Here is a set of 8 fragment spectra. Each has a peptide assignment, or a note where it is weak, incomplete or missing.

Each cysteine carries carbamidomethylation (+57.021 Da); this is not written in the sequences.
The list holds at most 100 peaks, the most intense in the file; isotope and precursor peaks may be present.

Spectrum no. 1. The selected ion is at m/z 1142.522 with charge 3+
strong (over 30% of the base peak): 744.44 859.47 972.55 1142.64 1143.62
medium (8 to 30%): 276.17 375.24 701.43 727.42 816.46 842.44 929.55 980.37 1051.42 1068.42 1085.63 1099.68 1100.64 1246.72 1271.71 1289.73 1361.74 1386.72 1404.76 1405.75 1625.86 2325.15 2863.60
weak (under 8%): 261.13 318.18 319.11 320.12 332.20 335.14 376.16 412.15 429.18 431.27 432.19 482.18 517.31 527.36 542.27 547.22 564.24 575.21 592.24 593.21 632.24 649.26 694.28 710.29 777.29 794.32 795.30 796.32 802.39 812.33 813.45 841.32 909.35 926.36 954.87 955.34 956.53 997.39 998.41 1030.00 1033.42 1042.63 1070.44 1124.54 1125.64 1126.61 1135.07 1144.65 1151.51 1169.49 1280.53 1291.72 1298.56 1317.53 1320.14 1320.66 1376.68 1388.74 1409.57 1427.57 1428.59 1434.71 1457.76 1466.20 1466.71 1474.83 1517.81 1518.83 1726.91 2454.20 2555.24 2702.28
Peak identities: none made
Candidates: unknown

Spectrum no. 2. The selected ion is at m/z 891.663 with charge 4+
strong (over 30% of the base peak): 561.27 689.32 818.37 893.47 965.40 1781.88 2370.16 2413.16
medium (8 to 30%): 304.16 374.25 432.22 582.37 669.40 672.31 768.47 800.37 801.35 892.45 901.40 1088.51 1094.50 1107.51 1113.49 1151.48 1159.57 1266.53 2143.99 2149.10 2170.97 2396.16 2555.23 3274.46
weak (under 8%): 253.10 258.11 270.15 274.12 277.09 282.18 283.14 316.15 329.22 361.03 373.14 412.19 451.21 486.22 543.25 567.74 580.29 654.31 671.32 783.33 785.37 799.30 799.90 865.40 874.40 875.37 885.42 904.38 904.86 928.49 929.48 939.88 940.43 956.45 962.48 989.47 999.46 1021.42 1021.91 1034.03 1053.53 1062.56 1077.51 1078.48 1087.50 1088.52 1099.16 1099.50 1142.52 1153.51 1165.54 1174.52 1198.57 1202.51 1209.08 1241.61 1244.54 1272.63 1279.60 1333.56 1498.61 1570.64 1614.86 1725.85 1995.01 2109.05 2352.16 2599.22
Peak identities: int. EQ = 258.11; int. M[Oxidation]E = 277.09; y2 = 304.16; b3 = 374.25; int. FYT = 412.19; y3 = 432.22; y4-H2O = 543.25; y4 = 561.27; y8-NH3^2 = 567.74; y5-H2O = 671.32; y5-NH3 = 672.31; y5 = 689.32; y20^3 = 783.33; y6-H2O = 800.37; y6-NH3 = 801.35; y6 = 818.37; y7-CH4SO = 901.40; b17^2 = 962.48; y7 = 965.40; b28^3 = 1087.50; y8 = 1151.48; y20^2 = 1174.52; b22-NH3^2 = 1198.57; y9-CH4SO = 1202.51; y9 = 1266.53; y11 = 1498.61; b14 = 1614.86; b18 = 1995.01; b20-H2O = 2149.10; b22-NH3 = 2396.16; b22 = 2413.16; b23 = 2599.22
Candidates:
#1 ILFYTGVNHK[Carbamyl]IGEVHDGAATMDWM[Oxidation]EQEQER (0.40)

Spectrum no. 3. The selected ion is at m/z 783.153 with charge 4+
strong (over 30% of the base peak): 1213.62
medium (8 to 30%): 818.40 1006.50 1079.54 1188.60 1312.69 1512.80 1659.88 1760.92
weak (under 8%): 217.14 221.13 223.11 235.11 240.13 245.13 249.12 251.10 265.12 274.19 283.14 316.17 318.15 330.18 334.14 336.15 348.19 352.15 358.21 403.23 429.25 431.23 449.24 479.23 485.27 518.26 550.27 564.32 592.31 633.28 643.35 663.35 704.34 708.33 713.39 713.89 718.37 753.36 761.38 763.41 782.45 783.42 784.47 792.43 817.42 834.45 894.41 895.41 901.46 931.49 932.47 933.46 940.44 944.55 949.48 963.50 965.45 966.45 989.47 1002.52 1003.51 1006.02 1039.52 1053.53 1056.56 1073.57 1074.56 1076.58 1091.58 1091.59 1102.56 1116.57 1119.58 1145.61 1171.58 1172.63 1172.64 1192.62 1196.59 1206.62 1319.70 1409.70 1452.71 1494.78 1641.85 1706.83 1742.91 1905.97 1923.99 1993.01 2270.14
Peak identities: int. PF-CO = 217.14; int. TF-CO = 221.13; int. SY-CO = 223.11; int. AY = 235.11; int. PF = 245.13; int. TF = 249.12; int. SY = 251.10; int. YT = 265.12; y2 = 274.19; int. PNA = 283.14; int. PFA = 316.17; int. TFS-H2O = 318.15; int. FSI-H2O = 330.18; int. SYT-H2O = 334.14; int. TFS = 336.15; int. FSI = 348.19; int. SYT = 352.15; b3 = 358.21; y3 = 403.23; b4 = 429.25; int. TFSI = 449.24; int. PFAY = 479.23; y4 = 518.26; y10-NH3^2 = 550.27; a5 = 564.32; b5 = 592.31; y5 = 633.28; b6 = 663.35; y13^2 = 713.39; y13^2 M+1 = 713.89; y6 = 761.38; b7-NH3 = 817.42; y7 = 818.40; b7 = 834.45; y8 = 931.49; b8 = 949.48; b9-NH3 = 989.47; y9 = 1002.52; y18^2 = 1006.02; b9 = 1006.50; a10 = 1091.59; b10-NH3 = 1102.56; y10 = 1116.57; b10 = 1119.58; b11-H2O = 1188.60; y11-NH3 = 1196.59; b11 = 1206.62; y11 = 1213.62; y12 = 1312.69; b13-H2O = 1452.71; y14-H2O = 1494.78; y14 = 1512.80; y15-H2O = 1641.85; y15 = 1659.88; y16-H2O = 1742.91; y16 = 1760.92; y17-H2O = 1905.97; y17 = 1923.99; y18-H2O = 1993.01
Candidates:
#1 LPFAYAK[Carbamyl]DGISYTFSIVPNALGKDDEVR (0.90)

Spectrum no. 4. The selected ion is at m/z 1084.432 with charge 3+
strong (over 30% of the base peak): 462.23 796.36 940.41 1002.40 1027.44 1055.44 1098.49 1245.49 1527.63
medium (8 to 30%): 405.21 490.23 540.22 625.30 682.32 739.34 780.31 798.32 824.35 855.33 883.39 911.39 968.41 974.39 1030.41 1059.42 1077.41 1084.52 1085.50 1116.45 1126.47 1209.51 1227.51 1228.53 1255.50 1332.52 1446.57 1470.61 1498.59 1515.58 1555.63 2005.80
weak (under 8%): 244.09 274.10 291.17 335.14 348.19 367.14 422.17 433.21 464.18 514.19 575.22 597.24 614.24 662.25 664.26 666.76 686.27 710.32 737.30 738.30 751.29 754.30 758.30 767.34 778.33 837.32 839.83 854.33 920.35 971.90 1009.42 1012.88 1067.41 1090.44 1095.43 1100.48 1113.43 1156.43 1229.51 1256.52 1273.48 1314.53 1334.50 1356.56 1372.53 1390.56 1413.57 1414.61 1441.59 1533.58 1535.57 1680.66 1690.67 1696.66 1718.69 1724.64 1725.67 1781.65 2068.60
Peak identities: none made
Candidates: no reliable match

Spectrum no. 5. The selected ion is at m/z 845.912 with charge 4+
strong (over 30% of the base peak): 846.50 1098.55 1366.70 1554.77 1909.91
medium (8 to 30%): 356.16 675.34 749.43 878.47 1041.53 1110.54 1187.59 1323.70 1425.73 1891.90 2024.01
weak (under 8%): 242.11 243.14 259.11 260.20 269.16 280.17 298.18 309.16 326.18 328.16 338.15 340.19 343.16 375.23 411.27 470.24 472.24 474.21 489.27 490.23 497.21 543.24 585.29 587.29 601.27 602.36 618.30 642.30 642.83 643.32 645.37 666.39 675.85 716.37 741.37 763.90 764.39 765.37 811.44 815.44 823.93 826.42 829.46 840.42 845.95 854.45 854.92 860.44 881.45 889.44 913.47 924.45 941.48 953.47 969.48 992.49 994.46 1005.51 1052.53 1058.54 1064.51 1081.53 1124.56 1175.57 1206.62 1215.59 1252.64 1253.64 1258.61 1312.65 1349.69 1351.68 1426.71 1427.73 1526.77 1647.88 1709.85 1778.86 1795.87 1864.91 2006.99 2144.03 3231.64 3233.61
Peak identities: int. PGS = 242.11; int. GSN = 259.11; y2 = 260.20; int. PLE = 340.19; int. IND = 343.16; int. PGSN = 356.16; y3 = 375.23; y4-NH3 = 472.24; y4 = 489.27; int. FIND = 490.23; int. GYEF = 497.21; b5 = 543.24; y5 = 602.36; b6 = 642.30; b7 = 741.37; y6 = 749.43; b8 = 854.45; y7-H2O = 860.44; y7 = 878.47; b9 = 969.48; y25^3 = 992.49; y8 = 1041.53; y9-NH3 = 1081.53; y9 = 1098.55; y15 = 1778.86
Candidates:
#1 GQYGHVVIDMYPLEPGSNPK[Succinyl]GYEFINDIK (0.75)

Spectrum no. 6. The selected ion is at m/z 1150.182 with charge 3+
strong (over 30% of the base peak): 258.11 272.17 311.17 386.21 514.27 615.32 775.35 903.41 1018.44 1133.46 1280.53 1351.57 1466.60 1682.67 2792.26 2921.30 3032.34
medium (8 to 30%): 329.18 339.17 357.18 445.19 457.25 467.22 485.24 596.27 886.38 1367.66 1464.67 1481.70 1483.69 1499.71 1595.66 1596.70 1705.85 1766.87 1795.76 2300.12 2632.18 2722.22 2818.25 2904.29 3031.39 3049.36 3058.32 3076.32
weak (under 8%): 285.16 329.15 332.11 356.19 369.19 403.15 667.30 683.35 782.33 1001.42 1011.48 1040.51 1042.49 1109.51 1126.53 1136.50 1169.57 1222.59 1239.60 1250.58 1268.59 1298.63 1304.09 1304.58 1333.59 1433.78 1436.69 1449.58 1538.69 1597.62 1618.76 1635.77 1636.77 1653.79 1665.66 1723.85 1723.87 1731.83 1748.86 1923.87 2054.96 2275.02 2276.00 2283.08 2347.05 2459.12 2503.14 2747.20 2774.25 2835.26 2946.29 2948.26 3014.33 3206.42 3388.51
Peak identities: b3 = 258.11; y2 = 272.17; int. GVQ = 285.16; int. QEA = 329.15; a4 = 329.18; int. SED = 332.11; b4-H2O = 339.17; int. AGVQ = 356.19; b4 = 357.18; y3-NH3 = 369.19; y3 = 386.21; int. SEDA = 403.15; int. LSED = 445.19; y4 = 457.25; b5-H2O = 467.22; b5 = 485.24; y5 = 514.27; b6-H2O = 596.27; y6 = 615.32; b7-H2O = 667.30; y7 = 775.35; b8-H2O = 782.33; y8-NH3 = 886.38; y8 = 903.41; y9 = 1018.44; b10-H2O = 1042.49; y10 = 1133.46; b12-H2O = 1250.58; b12 = 1268.59; y11 = 1280.53; y12 = 1351.57; b13 = 1367.66; y13-NH3 = 1449.58; b14-H2O = 1464.67; y13 = 1466.60; b15-H2O = 1635.77; b15-NH3 = 1636.77; b15 = 1653.79; y15 = 1682.67; b16-H2O = 1748.86; b16 = 1766.87; y16 = 1795.76; y23-NH3 = 2632.18; y24-NH3 = 2747.20; y25-NH3 = 2818.25; y25 = 2835.26; y26-H2O = 2946.29
Candidates:
#1 EAGVQEADFLAHVDK[Carbamyl]LSEDAFDDQCTGANPR (0.90)

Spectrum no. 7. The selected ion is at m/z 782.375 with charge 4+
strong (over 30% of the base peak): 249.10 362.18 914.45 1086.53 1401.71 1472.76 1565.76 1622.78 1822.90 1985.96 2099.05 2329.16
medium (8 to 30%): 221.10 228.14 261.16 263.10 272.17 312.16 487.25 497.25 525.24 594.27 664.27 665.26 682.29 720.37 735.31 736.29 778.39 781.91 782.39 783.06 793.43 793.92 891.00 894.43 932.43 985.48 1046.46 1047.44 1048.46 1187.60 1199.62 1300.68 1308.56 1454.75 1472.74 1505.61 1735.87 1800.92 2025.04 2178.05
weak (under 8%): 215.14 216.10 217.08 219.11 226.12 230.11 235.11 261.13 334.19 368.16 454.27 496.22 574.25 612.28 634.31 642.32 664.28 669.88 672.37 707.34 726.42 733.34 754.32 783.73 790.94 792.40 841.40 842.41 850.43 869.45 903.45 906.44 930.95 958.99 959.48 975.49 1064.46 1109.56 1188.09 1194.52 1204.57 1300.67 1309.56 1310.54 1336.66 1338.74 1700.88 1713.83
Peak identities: a2 = 230.11; y5^2 = 312.16; b7-H2O^2 = 368.16; int. PVDFD = 574.25; y12-NH3^2 = 642.32; b6-H2O = 664.27; b6-NH3 = 665.26; b6 = 682.29; y6 = 720.37; b7-H2O = 735.31; b7-NH3 = 736.29; y15^2 = 793.43; y16^2 = 850.43; y8 = 914.45; b9-NH3 = 932.43; y9 = 985.48; b10-H2O = 1046.46; b10-NH3 = 1047.44; b10 = 1064.46; y10 = 1086.53; y22^2 = 1187.60; b11-NH3 = 1194.52; y11 = 1199.62; y12 = 1300.67; b12-H2O = 1308.56; b12-H2O M+1 = 1309.56; y13 = 1401.71; y14-H2O = 1454.75; y14 = 1472.74; y17 = 1800.92; y20 = 2178.05
Candidates:
#1 QEN[Deamidated]ATHAPVDFDTNIATTITAHGPGYIDR (0.90)

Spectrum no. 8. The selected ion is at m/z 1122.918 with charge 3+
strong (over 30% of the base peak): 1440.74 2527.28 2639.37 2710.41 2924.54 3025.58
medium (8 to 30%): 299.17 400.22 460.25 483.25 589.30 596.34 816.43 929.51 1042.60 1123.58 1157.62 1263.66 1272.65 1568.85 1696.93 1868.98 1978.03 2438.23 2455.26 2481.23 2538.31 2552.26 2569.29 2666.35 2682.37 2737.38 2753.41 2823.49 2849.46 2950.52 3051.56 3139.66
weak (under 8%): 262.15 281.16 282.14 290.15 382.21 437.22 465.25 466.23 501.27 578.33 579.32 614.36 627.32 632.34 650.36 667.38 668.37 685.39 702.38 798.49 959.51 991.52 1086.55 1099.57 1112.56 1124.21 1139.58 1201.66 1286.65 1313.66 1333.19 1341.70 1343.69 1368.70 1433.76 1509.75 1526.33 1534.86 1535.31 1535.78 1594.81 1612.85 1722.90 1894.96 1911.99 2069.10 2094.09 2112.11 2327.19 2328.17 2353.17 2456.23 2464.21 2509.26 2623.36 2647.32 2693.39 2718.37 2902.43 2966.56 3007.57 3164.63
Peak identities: none made
Candidates: no confident match

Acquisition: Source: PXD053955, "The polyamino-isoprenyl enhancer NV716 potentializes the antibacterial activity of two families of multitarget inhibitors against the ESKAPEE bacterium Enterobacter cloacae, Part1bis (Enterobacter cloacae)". The sample comes from Enterobacter cloacae. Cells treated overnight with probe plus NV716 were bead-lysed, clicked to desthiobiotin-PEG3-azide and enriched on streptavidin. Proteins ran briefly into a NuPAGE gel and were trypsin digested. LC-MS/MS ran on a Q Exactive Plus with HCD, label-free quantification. Protease used: trypsin. The peptides were measured on Q Exactive Plus. Fragments with a clear isotope pattern were recalculated as singly charged ions.